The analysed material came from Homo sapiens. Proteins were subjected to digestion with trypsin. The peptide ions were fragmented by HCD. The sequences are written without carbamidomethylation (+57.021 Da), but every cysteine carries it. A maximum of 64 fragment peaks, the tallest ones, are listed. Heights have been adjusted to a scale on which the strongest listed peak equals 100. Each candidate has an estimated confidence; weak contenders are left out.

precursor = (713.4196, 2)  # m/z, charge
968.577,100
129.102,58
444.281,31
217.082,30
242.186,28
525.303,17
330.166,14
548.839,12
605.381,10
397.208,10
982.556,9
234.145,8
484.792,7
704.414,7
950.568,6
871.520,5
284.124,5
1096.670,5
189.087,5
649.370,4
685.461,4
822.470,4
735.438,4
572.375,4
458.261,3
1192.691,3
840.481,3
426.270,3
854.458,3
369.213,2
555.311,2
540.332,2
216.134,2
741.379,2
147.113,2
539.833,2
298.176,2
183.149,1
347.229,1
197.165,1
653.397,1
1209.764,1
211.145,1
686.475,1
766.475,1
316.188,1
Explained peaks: 147.113 [y(1)+]; 234.145 [y(2)+]; 347.229 [y(3)+]; 444.281 [y(4)+]; 572.375 [y(5)+]; 685.461 [y(6)+]; 871.520 [y(8)+]; 968.577 [y(9)+]; 484.792 [y(9)++]; 1096.670 [y(10)+]; 548.839 [y(10)++]; 1209.764 [y(11)+]; 605.381 [y(11)++]; 217.082 [b(2)+]; 330.166 [b(3)+]; 458.261 [b(4)+]; 555.311 [b(5)+]; 741.379 [b(7)+]; 854.458 [b(8)+]; 982.556 [b(9)+]; 1192.691 [b(11)+]; 129.102 [y(1)-H2O+]; 216.134 [y(2)-H2O+]; 426.270 [y(4)-H2O+]; 950.568 [y(9)-H2O+]; 539.833 [y(10)-H2O++]; 189.087 [a(2)+]; 704.414 [prec-H2O++]; 183.149 [PL-CO internal]; 211.145 [PL internal]; 242.186 [LK internal]; 284.124 [PGE internal]; 298.176 [PLS internal]; 397.208 [PGEL internal]; 525.303 [PGELK internal]; 540.332 [y(10)-H2O++ 13C]
Assignment: SELKPGELKPLSK 0.99
Modifications: none
Chemical formula: C64H112N16O20
Theoretical neutral mass: 1424.8239 Da
Share of listed intensity explained: 94%
Taxon: Homo sapiens
Measured neutral mass: 1424.825 Da
Residues the ladder does not order: S1-E2, G6-E7